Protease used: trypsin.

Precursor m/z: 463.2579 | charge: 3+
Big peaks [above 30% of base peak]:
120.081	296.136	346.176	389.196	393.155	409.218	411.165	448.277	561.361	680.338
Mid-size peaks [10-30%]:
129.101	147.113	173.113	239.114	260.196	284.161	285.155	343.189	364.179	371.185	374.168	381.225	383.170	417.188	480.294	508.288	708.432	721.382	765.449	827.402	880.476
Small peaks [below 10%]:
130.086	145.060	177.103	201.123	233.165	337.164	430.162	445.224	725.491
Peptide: THGLVN(deam)GFLTSLK
Certainty: 99%
PTMs: deamidation on N6 | Calculated monoisotopic mass: 1386.7507 Da | Mass error: +0.8 ppm | Intensity explained: 55% | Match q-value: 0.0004 | Precursor neutral mass: 1386.752 Da | Residues whose order the peaks leave open: T1-H2, T10-S11
Marked peaks: {"F immonium": 120.081, "y1-H2O": 129.101, "y1-NH3": 130.086, "y1": 147.113, "int. SL": 201.123, "b2": 239.114, "y2": 260.196, "b3": 296.136, "a4": 381.225, "b4": 409.218, "y4": 448.277, "a5": 480.294, "b5": 508.288, "y5": 561.361, "b7": 680.338, "y6": 708.432, "y7": 765.449, "b8": 827.402, "y8": 880.476}